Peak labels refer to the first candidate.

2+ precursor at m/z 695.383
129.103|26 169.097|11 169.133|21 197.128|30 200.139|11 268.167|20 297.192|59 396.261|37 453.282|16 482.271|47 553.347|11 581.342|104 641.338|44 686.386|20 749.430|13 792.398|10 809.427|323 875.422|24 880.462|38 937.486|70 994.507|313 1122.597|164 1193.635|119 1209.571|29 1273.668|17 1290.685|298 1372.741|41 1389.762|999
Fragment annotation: {"169.097": "internal-PA", "169.133": "a2", "197.128": "b2", "200.139": "internal-AK", "268.167": "b3", "297.192": "internal-PAK", "396.261": "b4", "453.282": "b5", "482.271": "internal-PAKGGA", "553.347": "a7", "581.342": "b7", "641.338": "y6", "749.430": "b9", "792.398": "y8-NH3", "809.427": "y8", "880.462": "y9", "937.486": "y10", "994.507": "y11", "1122.597": "y12", "1193.635": "y13", "1273.668": "y14-NH3", "1290.685": "y14", "1389.762": "parent"}
Putative peptide: VPAKGGAPAPSRGPQ [0.99]
Mods: none; Formula: C60H100N20O18; Theoretical neutral mass: 1388.7524 Da; Share of listed intensity explained: 95%; Backbone bonds with an ion: 8 of 14; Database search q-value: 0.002; Protein: Disintegrin and metalloproteinase domain-containing protein 8 (ADAM8, P78325); Residues the ladder does not order: P8-A9, P10-Q15

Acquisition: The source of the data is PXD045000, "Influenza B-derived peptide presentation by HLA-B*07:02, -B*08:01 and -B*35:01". The biological material was derived from Homo sapiens. The sample: strain: C1R.B*07:02; material: B-lymphoblastoid cells; genotype: transfected with HLA-B*07:02; treatment: uninfected; extract: HLA class I peptides immunopurified with W6/32 antibody; fraction: pool 4. Note that the peptides were measured with no protease digestion. Analysis was carried out on Q Exactive.